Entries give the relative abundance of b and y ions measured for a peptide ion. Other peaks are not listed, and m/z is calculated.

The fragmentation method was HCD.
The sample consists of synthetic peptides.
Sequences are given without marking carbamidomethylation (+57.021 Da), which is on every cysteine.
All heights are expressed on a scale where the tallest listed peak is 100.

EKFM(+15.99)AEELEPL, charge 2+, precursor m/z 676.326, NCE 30
132.102; 3.0 = y1,
229.155; 100.0 = y2,
358.197; 1.0 = y3,
552.249; 2.0 = b4,
623.286; 1.0 = b5,
752.328; 2.0 = b6,
881.371; 3.0 = b7,
994.455; 4.0 = b8,
1123.498; 14.0 = b9

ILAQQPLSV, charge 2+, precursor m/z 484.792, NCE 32
118.086; 67.0 = y1,
205.118; 100.0 = y2,
227.175; 42.0 = b2,
298.213; 8.0 = b3,
415.255; 29.0 = y4,
426.271; 21.0 = b4,
554.330; 73.0 = b5,
651.382; 21.0 = b6,
764.466; 15.0 = b7

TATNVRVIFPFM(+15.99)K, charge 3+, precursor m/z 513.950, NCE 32
147.113; 19.0 = y1,
173.092; 56.0 = b2,
269.638; 7.0 = y4^2+,
294.148; 25.0 = y2,
343.173; 3.0 = y5^2+,
371.714; 3.0 = b7^2+,
441.217; 9.0 = y3,
527.299; 6.0 = y8^2+,
538.269; 47.0 = y4,
576.834; 5.0 = y9^2+,
633.855; 18.0 = y10^2+,
643.352; 9.0 = b6,
684.379; 100.0 = y11^2+,
685.338; 25.0 = y5,
719.897; 25.0 = y12^2+,
742.421; 8.0 = b7,
798.422; 4.0 = y6,
1002.573; 4.0 = b9,
1099.626; 2.0 = b10

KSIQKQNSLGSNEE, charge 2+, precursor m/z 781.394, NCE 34
148.060; 20.3 = y1,
216.134; 33.3 = b2,
277.103; 40.6 = y2,
329.218; 46.4 = b3,
391.146; 42.0 = y3,
414.240; 2.9 = b7^2+,
457.277; 49.3 = b4,
457.756; 8.7 = b8^2+,
478.178; 17.4 = y4,
514.298; 11.6 = b9^2+,
535.199; 36.2 = y5,
542.809; 10.1 = b10^2+,
585.372; 63.8 = b5,
586.325; 18.8 = b11^2+,
643.347; 100.0 = b12^2+,
648.284; 24.6 = y6,
673.831; 4.3 = y12^2+,
707.868; 91.3 = b13^2+,
713.430; 26.1 = b6,
735.316; 11.6 = y7,
827.473; 37.7 = b7,
849.358; 7.2 = y8,
914.505; 30.4 = b8,
977.417; 7.2 = y9,
1027.589; 68.1 = b9,
1084.611; 27.5 = b10,
1105.512; 29.0 = y10,
1171.643; 26.1 = b11,
1233.571; 11.6 = y11,
1285.686; 10.1 = b12,
1346.655; 5.8 = y12,
1433.687; 7.2 = y13

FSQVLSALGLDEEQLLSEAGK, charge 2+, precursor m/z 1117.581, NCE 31
147.113; 5.0 = y1,
204.134; 21.0 = y2,
235.108; 7.0 = b2,
275.171; 30.0 = y3,
363.166; 62.0 = b3,
404.214; 16.0 = y4,
462.235; 46.0 = b4,
491.246; 66.0 = y5,
575.319; 17.0 = b5,
604.330; 40.0 = y6,
662.351; 6.0 = b6,
717.414; 26.0 = y7,
733.388; 17.0 = b7,
845.473; 13.0 = y8,
846.472; 11.0 = b8,
903.493; 8.0 = b9,
974.515; 14.0 = y9,
1016.578; 2.0 = b10,
1103.558; 19.0 = y10,
1131.604; 1.0 = b11,
1218.585; 37.0 = y11,
1331.669; 19.0 = y12,
1388.690; 100.0 = y13,
1389.690; 49.0 = b13,
1501.774; 42.0 = y14,
1572.812; 27.0 = y15,
1659.844; 46.0 = y16,
1772.928; 21.0 = y17,
1871.996; 4.0 = y18

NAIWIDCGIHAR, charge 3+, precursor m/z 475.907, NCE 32
175.119; 18.0 = y1,
186.087; 46.0 = b2,
192.111; 3.0 = y3^2+,
246.156; 13.0 = y2,
277.164; 2.0 = y5^2+,
299.171; 28.0 = b3,
357.179; 19.0 = y6^2+,
383.215; 23.0 = y3,
414.693; 20.0 = y7^2+,
471.235; 18.0 = y8^2+,
485.251; 2.0 = b4,
496.299; 5.0 = y4,
553.320; 24.0 = y5,
564.274; 12.0 = y9^2+,
713.351; 40.0 = y6,
828.378; 100.0 = y7,
941.462; 45.0 = y8,
1127.542; 4.0 = y9

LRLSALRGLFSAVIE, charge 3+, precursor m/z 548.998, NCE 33
148.060; 20.0 = y1,
261.145; 15.0 = y2,
607.872; 4.0 = b11^2+,
643.391; 51.0 = b12^2+,
692.925; 100.0 = b13^2+,
749.467; 22.0 = b14^2+

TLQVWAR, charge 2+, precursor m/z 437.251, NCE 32
175.119; 14.0 = y1,
215.139; 15.0 = b2,
246.156; 9.0 = y2,
343.198; 4.0 = b3,
432.235; 27.0 = y3,
531.304; 45.0 = y4,
659.362; 100.0 = y5,
772.446; 4.0 = y6

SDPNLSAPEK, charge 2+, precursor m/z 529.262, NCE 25
203.066; 7.0 = b2,
373.208; 3.0 = y3,
428.232; 100.0 = y8^2+,
444.245; 2.0 = y4,
485.746; 1.0 = y9^2+,
527.246; 2.0 = b5,
531.277; 7.0 = y5,
644.361; 4.0 = y6,
758.404; 3.0 = y7,
855.457; 12.0 = y8

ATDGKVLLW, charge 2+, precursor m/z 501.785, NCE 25
173.092; 45.0 = b2,
205.097; 100.0 = y1,
288.119; 2.0 = b3,
318.181; 29.0 = y2,
343.198; 2.0 = b7^2+,
399.740; 3.0 = b8^2+,
431.265; 2.0 = y3,
466.266; 13.0 = y8^2+,
473.235; 4.0 = b5,
530.334; 2.0 = y4,
572.304; 8.0 = b6,
658.429; 2.0 = y5,
685.388; 39.0 = b7,
715.450; 21.0 = y6,
798.472; 90.0 = b8,
830.477; 87.0 = y7,
931.525; 5.0 = y8

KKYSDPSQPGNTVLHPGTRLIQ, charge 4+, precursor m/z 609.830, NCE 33
129.102; 54.0 = b2^2+,
147.076; 40.0 = y1,
254.150; 2.0 = b4^2+,
257.197; 4.0 = b2,
260.160; 2.0 = y2,
311.663; 3.0 = b5^2+,
312.159; 1.0 = b8^3+,
360.190; 12.0 = b6^2+,
392.737; 18.0 = y7^2+,
403.706; 15.0 = b7^2+,
420.261; 3.0 = b3,
461.267; 7.0 = y8^2+,
467.735; 19.0 = b8^2+,
468.237; 9.0 = b13^3+,
501.619; 32.0 = y14^3+,
507.293; 4.0 = b4,
517.809; 2.0 = y9^2+,
567.343; 3.0 = y10^2+,
601.794; 4.0 = b11^2+,
617.867; 6.0 = y11^2+,
622.320; 33.0 = b5,
674.888; 8.0 = y12^2+,
687.415; 7.0 = y6,
703.399; 19.0 = y13^2+,
719.372; 23.0 = b6,
726.387; 2.0 = b20^3+,
751.926; 100.0 = y14^2+,
758.394; 2.0 = b14^2+,
784.468; 75.0 = y7,
806.404; 11.0 = b7,
826.923; 1.0 = b15^2+,
859.471; 2.0 = y16^2+,
921.526; 21.0 = y8,
934.463; 11.0 = b8,
1034.611; 14.0 = y9,
1133.679; 2.0 = y10

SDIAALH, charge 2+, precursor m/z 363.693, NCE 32
156.077; 100.0 = y1,
203.066; 14.0 = b2,
269.161; 20.0 = y2,
316.150; 1.0 = b3,
340.198; 10.0 = y3,
411.235; 24.0 = y4,
524.319; 6.0 = y5,
639.346; 1.0 = y6